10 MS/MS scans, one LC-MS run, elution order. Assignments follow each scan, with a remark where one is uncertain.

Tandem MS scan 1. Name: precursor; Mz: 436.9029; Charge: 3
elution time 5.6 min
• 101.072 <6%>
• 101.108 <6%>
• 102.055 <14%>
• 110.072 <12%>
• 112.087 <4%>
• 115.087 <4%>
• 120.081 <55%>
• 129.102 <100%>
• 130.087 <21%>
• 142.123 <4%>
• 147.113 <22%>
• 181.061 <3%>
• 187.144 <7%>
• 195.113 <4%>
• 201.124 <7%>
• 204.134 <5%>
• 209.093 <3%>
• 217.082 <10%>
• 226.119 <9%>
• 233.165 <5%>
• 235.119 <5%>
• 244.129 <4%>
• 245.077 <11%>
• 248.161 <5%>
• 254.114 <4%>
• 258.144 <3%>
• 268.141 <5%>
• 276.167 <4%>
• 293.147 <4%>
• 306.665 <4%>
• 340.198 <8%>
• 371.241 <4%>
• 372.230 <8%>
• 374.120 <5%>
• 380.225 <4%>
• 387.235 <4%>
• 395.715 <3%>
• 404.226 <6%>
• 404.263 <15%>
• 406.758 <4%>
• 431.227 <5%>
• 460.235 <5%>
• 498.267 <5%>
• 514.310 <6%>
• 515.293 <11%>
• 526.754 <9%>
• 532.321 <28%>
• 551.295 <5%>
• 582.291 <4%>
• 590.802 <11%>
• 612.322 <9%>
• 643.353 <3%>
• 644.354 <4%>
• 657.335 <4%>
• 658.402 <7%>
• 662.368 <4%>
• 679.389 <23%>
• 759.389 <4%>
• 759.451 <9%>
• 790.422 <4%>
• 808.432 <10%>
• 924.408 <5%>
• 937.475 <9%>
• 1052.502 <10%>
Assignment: KKDFQIC[Carbamidomethyl]ELK - 75%
Ions assigned: 101.07: Imm-Q, 101.11: a1, 102.06: Imm-E, 120.08: Imm-F, 129.10: b2(2+), 130.09: y1-NH3, 147.11: y1, 244.13: internal-KD, 372.23: b3, 395.72: y6(2+), 431.23: precursor-NH3(3+), 460.24: y7-H2O(2+), 526.75: y8(2+), 582.29: y9-NH3(2+), 590.80: y9(2+), 644.35: y5-H2O, 790.42: y6, 937.48: y7, 1052.50: y8

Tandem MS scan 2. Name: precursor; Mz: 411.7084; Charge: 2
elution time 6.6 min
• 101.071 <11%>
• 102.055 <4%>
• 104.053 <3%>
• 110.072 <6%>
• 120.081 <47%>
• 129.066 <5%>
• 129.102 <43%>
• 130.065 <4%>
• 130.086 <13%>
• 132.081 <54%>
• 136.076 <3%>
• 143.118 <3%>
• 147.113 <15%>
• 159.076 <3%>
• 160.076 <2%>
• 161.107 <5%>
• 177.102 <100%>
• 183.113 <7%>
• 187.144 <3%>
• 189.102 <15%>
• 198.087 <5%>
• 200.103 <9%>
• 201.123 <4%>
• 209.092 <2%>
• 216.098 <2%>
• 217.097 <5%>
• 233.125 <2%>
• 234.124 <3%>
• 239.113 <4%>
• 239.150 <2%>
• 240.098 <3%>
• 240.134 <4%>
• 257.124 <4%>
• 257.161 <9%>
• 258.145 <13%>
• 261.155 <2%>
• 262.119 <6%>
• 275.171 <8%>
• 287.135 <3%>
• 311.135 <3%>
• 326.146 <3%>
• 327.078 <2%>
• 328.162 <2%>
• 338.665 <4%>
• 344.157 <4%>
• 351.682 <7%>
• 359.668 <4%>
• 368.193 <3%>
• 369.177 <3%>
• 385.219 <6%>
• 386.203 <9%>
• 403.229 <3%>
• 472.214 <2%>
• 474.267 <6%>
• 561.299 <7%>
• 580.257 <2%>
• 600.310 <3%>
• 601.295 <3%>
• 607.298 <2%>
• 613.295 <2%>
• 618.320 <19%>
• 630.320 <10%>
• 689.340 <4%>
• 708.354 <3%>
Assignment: [Carbamidomethyl]-FGSAQQK - 90%
Monoisotopic mass: 821.4032 Da
Precursor mass error: -1.1 ppm
Intensity explained: 64%
Backbone bonds with an ion: 6 of 6
Ions assigned: 101.07: Imm-Q, 120.08: Imm-F, 129.10: y1-H2O, 130.09: y1-NH3, 147.11: y1, 159.08: internal-SA, 177.10: a1, 198.09: internal-GSA-H2O, 200.10: internal-AQ, 216.10: internal-GSA, 234.12: a2, 257.12: internal-QQ, 257.16: y2-H2O, 258.15: y2-NH3, 262.12: b2, 275.17: y2, 287.14: internal-SAQ, 328.16: internal-AQQ, 344.16: internal-GSAQ, 385.22: y3-H2O, 386.20: y3-NH3, 403.23: y3, 474.27: y4, 561.30: y5, 600.31: y6-H2O, 601.30: y6-NH3, 618.32: y6

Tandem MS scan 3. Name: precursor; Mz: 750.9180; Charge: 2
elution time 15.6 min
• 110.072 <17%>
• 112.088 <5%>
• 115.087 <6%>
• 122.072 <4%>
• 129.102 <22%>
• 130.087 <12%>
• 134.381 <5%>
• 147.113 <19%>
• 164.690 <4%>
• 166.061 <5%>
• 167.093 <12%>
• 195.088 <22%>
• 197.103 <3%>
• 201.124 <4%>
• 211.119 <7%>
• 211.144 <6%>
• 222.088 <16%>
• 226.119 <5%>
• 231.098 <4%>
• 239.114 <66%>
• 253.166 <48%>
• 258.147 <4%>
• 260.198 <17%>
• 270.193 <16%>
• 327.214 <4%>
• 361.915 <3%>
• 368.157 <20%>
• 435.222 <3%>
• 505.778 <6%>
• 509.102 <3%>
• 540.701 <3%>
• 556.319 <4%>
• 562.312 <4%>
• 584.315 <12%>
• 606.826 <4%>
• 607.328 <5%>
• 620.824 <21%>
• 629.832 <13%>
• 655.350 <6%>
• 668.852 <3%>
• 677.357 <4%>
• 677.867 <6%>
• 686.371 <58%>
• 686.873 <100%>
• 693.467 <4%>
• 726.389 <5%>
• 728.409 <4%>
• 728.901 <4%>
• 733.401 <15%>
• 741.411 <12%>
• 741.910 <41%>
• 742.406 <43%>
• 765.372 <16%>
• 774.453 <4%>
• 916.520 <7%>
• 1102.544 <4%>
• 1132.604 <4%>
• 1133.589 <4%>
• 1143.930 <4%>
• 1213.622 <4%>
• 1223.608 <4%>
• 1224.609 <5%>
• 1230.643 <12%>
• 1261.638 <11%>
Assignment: LRGQEAAQRTELK as its M+1 isotope - 99%
Monoisotopic mass: 1498.8216 Da
Intensity explained: 41%
Backbone bonds with an ion: 8 of 12
Ions assigned: 112.09: Imm-R-NH3, 129.10: y1-H2O, 130.09: y1-NH3, 147.11: y1, 253.17: b2-NH3, 260.20: y2, 270.19: b2, 327.21: b3, 505.78: b9(2+), 556.32: a5, 584.32: b5, 606.83: y11-H2O(2+), 607.33: y11-H2O(2+) M+1, 620.82: b11(2+), 655.35: b6, 668.85: b12-NH3(2+), 726.39: b7, 741.41: precursor-H2O(2+), 741.91: precursor-NH3(2+), 742.41: precursor-NH3(2+) M+1, 774.45: y6, 916.52: y8, 1213.62: y11-NH3, 1223.61: b11-NH3, 1224.61: b11-NH3 M+1, 1230.64: y11

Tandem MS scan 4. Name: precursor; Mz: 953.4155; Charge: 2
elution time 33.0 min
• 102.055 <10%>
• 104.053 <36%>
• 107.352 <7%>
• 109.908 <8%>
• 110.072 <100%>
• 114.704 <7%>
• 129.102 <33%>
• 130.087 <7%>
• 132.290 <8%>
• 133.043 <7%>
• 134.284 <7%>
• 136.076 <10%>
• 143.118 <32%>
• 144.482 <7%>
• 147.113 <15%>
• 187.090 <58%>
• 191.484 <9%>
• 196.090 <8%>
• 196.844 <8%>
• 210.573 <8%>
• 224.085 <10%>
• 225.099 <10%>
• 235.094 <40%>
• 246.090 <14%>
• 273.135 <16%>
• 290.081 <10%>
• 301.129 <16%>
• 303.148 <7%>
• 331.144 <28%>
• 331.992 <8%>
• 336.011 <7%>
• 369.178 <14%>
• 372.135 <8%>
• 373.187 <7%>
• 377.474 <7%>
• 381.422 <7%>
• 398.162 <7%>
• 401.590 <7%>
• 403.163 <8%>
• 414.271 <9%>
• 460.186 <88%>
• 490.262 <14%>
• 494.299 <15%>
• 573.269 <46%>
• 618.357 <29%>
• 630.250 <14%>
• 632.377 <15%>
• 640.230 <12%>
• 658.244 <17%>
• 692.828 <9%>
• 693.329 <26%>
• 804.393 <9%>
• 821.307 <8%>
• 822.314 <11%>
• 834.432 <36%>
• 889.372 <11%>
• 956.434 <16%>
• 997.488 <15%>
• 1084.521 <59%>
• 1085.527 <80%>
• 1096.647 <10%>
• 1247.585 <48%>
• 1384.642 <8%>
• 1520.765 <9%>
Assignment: MMNGSHYSYSESRVEK as its M+1 isotope - 90%
Monoisotopic mass: 1903.8193 Da
Intensity explained: 51%
Backbone bonds with an ion: 7 of 15
Ions assigned: 102.06: Imm-E, 104.05: Imm-M, 110.07: Imm-H, 129.10: y1-H2O, 130.09: y1-NH3, 136.08: Imm-Y, 147.11: y1, 235.09: a2, 618.36: y5, 630.25: a6, 640.23: b6-H2O, 658.24: b6, 692.83: y11(2+), 693.33: y11(2+) M+1, 821.31: b7, 822.31: b7 M+1, 834.43: y7, 997.49: y8, 1084.52: y9, 1085.53: y9 M+1, 1247.59: y10, 1384.64: y11

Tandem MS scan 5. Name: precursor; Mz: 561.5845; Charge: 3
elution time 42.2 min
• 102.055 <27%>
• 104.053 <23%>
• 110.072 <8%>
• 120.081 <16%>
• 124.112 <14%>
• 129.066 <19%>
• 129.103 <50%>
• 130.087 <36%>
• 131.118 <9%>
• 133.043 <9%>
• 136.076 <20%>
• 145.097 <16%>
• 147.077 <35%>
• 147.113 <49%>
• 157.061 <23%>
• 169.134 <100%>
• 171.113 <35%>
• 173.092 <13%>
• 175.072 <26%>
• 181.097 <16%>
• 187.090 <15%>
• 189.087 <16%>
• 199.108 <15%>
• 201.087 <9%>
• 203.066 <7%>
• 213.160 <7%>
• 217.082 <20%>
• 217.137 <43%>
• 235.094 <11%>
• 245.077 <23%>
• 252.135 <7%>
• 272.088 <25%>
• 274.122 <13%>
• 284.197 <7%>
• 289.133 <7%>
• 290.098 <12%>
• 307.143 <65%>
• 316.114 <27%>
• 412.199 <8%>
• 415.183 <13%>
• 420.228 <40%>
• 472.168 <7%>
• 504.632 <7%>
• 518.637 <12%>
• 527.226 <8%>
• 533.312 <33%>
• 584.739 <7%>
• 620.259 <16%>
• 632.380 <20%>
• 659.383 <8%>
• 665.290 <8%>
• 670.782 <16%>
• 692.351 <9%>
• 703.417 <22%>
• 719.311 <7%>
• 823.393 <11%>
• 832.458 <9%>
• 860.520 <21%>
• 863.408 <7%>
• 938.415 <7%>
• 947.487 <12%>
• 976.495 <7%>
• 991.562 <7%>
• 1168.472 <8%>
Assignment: LMPTADDDMARSC[Carbamidomethyl]AK as its M+1 isotope - 95%
Monoisotopic mass: 1680.7270 Da
Intensity explained: 26%
Backbone bonds with an ion: 9 of 14
Ions assigned: 104.05: Imm-M, 129.10: y1-H2O, 130.09: y1-NH3, 133.04: Imm-C(cam), 147.11: y1, 217.14: a2, 412.20: y7(2+), 527.23: y9(2+), 584.74: y10(2+), 620.26: y11(2+), 670.78: y12(2+), 692.35: y6, 719.31: y13(2+), 823.39: y7, 938.42: y8, 1168.47: y10

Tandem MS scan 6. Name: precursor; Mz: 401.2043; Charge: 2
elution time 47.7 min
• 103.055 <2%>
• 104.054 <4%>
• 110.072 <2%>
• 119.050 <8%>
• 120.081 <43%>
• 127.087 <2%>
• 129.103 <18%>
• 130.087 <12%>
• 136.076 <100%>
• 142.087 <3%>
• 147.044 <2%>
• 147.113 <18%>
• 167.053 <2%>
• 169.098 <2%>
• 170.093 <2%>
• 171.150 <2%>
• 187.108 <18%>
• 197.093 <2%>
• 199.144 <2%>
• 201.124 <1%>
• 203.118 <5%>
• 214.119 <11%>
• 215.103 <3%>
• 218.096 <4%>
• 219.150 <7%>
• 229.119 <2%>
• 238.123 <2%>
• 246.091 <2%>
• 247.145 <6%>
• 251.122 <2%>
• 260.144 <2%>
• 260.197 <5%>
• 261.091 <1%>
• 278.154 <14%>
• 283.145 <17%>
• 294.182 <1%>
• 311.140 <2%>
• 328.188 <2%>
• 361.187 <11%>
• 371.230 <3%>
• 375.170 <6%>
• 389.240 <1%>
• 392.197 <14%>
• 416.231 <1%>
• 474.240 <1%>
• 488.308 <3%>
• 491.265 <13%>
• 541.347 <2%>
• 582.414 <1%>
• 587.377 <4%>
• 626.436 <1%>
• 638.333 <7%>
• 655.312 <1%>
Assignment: unknown

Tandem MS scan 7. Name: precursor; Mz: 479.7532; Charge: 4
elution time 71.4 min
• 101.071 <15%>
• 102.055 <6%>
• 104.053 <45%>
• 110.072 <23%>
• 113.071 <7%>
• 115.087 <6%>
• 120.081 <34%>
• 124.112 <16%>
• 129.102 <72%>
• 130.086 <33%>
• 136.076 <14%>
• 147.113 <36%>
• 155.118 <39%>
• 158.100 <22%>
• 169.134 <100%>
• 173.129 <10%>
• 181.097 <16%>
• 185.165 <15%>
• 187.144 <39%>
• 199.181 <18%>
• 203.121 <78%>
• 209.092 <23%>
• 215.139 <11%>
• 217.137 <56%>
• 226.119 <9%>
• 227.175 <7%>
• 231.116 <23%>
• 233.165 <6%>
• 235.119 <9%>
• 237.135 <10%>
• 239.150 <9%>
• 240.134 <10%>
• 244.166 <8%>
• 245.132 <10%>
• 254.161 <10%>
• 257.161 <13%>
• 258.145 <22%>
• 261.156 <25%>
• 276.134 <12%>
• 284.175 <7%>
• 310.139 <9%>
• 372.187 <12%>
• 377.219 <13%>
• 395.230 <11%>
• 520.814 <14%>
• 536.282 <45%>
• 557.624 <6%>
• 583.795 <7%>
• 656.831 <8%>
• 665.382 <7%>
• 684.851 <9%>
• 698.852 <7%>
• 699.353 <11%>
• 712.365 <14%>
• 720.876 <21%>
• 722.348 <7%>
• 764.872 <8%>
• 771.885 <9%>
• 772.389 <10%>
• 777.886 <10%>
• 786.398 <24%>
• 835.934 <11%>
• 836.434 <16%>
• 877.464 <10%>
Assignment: IMVMPRFYPDRPHQK as its M+1 isotope - 90%
Monoisotopic mass: 1913.9757 Da
Intensity explained: 40%
Backbone bonds with an ion: 6 of 14
Ions assigned: 101.07: Imm-Q, 104.05: Imm-M, 110.07: Imm-H, 120.08: Imm-F, 129.10: y1-H2O, 130.09: y1-NH3, 136.08: Imm-Y, 147.11: y1, 217.14: a2, 245.13: b2, 257.16: y2-H2O, 258.15: y2-NH3, 557.62: y13(3+), 665.38: y5, 712.37: y11-NH3(2+), 720.88: y11(2+), 777.89: y12-NH3(2+), 786.40: y12(2+), 835.93: y13(2+), 836.43: y13(2+) M+1, 877.46: y7

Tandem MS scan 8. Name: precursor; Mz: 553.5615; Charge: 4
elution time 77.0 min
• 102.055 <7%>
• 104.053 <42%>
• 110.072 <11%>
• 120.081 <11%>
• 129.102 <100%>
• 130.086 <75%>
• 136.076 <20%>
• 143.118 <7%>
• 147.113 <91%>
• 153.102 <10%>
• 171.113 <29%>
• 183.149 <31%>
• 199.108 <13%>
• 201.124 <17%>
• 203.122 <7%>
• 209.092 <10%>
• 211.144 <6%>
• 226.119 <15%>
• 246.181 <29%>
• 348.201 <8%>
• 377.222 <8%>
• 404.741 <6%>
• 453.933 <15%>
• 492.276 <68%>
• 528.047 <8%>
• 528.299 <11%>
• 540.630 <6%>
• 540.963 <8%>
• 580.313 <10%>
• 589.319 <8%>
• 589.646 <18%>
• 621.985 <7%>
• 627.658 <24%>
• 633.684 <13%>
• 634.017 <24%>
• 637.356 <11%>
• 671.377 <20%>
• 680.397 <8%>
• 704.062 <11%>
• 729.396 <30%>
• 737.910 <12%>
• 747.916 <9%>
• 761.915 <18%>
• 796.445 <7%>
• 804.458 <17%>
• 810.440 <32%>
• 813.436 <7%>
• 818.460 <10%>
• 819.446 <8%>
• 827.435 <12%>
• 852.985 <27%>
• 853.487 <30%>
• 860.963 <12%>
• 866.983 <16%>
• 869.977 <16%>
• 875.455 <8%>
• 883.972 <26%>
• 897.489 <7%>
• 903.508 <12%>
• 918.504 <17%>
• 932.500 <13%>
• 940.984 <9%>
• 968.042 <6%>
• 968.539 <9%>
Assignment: TPINRNQLTQNRGLGGIMVK as its M+1 isotope - 90%
Monoisotopic mass: 2209.2114 Da
Intensity explained: 41%
Backbone bonds with an ion: 8 of 19
Ions assigned: 104.05: Imm-M, 129.10: y1-H2O, 130.09: y1-NH3, 147.11: y1, 171.11: a2, 199.11: b2, 246.18: y2, 377.22: y3, 528.05: y19(4+), 528.30: y19(4+) M+1, 633.68: y17(3+), 634.02: y17(3+) M+1, 637.36: y12(2+), 671.38: y18(3+), 860.96: b16(2+)

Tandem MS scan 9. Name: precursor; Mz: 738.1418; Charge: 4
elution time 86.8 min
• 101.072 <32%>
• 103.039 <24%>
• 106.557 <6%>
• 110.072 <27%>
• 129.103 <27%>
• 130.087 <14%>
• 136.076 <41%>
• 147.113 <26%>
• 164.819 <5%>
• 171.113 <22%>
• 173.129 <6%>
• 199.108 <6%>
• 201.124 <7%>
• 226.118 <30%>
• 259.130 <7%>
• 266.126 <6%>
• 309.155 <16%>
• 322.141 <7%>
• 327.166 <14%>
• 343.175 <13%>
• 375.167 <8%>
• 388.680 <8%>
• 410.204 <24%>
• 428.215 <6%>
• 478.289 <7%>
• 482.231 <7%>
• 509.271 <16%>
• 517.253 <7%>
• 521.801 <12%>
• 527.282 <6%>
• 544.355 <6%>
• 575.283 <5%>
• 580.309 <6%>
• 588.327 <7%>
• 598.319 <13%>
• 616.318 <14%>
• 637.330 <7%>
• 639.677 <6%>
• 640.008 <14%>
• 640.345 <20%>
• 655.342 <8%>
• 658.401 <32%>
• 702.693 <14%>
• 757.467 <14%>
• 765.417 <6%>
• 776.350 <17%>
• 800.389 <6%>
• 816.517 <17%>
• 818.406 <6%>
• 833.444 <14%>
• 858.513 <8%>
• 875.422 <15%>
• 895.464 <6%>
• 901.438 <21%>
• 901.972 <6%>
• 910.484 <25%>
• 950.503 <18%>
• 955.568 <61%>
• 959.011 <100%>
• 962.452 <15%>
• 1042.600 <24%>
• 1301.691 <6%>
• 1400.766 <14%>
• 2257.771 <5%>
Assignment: TPQTVAGYTIPPGHQVC[Carbamidomethyl]VSPTVNQRLK as its M+1 isotope - 98%
Monoisotopic mass: 2947.5338 Da
Intensity explained: 81%
Backbone bonds with an ion: 19 of 26
Ions assigned: 101.07: Imm-Q, 110.07: Imm-H, 129.10: y1-H2O, 130.09: y1-NH3, 136.08: Imm-Y, 147.11: y1, 171.11: a2, 173.13: internal-TV-CO, 199.11: b2, 201.12: internal-TV, 226.12: internal-PQ, 266.13: internal-HQ, 309.16: b3-H2O, 322.14: internal-GYT, 327.17: b3, 410.20: b4-H2O, 428.22: b4, 478.29: y8(2+), 509.27: b5-H2O, 517.25: internal-PPGHQ, 521.80: y9(2+), 527.28: b5, 544.36: y4, 580.31: b6-H2O, 598.32: b6, 616.32: internal-PPGHQV, 637.33: b7-H2O, 639.68: y17(3+), 640.01: y17(3+) M+1, 640.35: y17(3+) M+2, 655.34: b7, 658.40: y5, 757.47: y6, 800.39: b8-H2O, 818.41: b8, 833.44: y14(2+), 858.51: y7, 901.44: b9-H2O, 901.97: y16-NH3(2+), 910.48: y16(2+), 950.50: y17-NH3(2+), 955.57: y8, 959.01: y17(2+), 1042.60: y9, 1301.69: y11, 1400.77: y12

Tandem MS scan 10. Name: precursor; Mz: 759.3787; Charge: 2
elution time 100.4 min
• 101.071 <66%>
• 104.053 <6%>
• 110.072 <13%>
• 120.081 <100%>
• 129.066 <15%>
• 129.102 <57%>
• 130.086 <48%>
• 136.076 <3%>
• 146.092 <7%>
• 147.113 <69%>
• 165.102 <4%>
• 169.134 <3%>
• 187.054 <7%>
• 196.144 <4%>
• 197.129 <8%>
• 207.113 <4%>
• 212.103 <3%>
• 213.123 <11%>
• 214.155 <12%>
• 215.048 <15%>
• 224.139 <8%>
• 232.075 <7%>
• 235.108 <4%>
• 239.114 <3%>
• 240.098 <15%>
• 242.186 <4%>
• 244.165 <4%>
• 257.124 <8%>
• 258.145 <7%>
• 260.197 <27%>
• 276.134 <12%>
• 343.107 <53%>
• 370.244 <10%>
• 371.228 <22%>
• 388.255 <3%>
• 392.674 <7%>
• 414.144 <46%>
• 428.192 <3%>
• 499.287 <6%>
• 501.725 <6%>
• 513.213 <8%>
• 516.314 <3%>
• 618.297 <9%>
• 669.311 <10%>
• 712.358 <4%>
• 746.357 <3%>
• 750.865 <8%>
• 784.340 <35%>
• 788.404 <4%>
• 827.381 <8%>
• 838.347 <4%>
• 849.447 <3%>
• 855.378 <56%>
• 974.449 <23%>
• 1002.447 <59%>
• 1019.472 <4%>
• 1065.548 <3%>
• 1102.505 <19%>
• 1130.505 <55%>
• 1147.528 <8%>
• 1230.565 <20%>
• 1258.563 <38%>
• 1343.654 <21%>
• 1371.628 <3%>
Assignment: C[Pyro-carbamidomethyl]AQAVRDAFQQIK - 75%
Ions assigned: 101.07: Imm-Q, 120.08: Imm-F, 129.10: y1-H2O, 130.09: y1-NH3, 147.11: y1, 187.05: a2, 215.05: b2, 242.19: y2-H2O, 257.12: internal-QQ, 260.20: y2, 276.13: internal-FQ, 343.11: b3, 370.24: y3-H2O, 371.23: y3-NH3, 388.26: y3, 392.67: b7(2+), 414.14: b4, 428.19: b8(2+), 499.29: y4-NH3, 501.73: b9(2+), 513.21: b5, 516.31: y4, 669.31: b6, 750.87: precursor-NH3(2+), 784.34: b7, 827.38: a8, 838.35: b8-NH3, 849.45: y7, 855.38: b8, 974.45: a9, 1002.45: b9, 1102.51: a10, 1130.51: b10, 1230.57: a11, 1258.56: b11

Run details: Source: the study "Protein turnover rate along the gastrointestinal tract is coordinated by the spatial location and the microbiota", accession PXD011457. The sample under study is from Mus musculus. The study measures protein turnover and expression of intestinal epithelial cell proteins in mice by in vivo stable isotope labelling over time. Five intestinal segments are compared, and germ-free mice are compared with conventionally raised mice. Epithelial cells were lysed in boiling SDS buffer, digested with LysC by FASP and fractionated by SAX into pH fractions. Mucus samples were prepared by FASP with guanidinium chloride. Analysis was by nanoLC-MS/MS on a Q Exactive. How were the ions fragmented? By HCD.